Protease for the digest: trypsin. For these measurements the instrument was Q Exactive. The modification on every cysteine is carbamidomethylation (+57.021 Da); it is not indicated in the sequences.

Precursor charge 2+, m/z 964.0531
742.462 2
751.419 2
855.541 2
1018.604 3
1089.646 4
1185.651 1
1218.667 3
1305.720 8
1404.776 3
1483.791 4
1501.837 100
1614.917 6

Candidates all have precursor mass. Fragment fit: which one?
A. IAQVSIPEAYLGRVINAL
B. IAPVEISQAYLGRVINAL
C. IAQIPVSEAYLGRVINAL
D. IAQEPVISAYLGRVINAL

Best fit: C

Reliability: 99%
Peak assignments: 742.462 (y(7)); 751.419 (y(14)^2+); 855.541 (y(8)); 1018.604 (y(9)); 1089.646 (y(10)); 1185.651 (b(11)); 1218.667 (y(11)); 1305.720 (y(12)); 1404.776 (y(13)); 1501.837 (y(14)); 1614.917 (y(15))